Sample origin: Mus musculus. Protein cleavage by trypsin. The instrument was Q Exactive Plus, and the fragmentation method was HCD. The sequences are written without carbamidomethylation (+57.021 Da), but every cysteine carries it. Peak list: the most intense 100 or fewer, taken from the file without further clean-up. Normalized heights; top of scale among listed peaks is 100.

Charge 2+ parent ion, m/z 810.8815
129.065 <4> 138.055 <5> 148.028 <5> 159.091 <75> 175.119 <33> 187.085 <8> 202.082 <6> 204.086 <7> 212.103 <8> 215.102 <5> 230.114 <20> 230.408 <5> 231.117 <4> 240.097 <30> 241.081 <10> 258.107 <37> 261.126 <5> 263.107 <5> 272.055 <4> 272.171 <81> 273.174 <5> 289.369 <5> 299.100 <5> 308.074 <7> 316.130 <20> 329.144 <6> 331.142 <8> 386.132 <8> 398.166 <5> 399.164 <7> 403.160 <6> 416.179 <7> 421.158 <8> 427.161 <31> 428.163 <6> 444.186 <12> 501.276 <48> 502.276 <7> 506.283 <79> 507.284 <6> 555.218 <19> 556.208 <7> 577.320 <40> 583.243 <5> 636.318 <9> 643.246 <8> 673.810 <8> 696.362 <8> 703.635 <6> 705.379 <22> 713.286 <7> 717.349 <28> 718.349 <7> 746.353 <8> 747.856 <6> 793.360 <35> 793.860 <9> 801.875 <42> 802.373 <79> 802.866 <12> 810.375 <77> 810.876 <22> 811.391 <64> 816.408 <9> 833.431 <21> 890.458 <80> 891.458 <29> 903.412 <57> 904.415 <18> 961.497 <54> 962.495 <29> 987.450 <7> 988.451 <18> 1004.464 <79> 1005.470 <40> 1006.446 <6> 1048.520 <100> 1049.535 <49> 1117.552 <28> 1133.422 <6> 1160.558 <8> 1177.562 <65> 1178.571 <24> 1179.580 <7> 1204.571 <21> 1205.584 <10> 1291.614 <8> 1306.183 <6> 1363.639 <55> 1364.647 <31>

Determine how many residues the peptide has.
14 amino acid residues.

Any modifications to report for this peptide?
Nope.

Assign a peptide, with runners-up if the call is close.
QEWESAGQQAPHPR
Posterior probability: 99%

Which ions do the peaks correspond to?
mz,ion
129.065,int. AG
159.091,imm(W)
175.119,y1
230.114,a2
231.117,a2 iso1
240.097,b2-18
241.081,b2-17
258.107,b2
272.171,y2
273.174,y2 iso1
316.130,int. EW
403.160,int. WES
427.161,b3-17
428.163,b3-17 iso1
444.186,b3
506.283,y4
507.284,y4 iso1
555.218,b4-18
556.208,b4-17
577.320,y5
673.810,y12-17^2
705.379,y6
713.286,b6-18
801.875,precursor-18^2
802.373,precursor-17^2
810.876,precursor^2
816.408,y7-17
833.431,y7
890.458,y8
891.458,y8 iso1
961.497,y9
962.495,y9 iso1
1048.520,y10
1160.558,y11-17
1177.562,y11
1178.571,y11 iso1
1179.580,y11 iso2
1363.639,y12
1364.647,y12 iso1

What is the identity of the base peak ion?
The ion at m/z 1048.520 is y10, corresponding to the last 10 residues (SAGQQAPHPR), charge 1+.

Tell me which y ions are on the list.
y1, y2, y4, y5, y6, y7, y8, y9, y10, y11 and y12.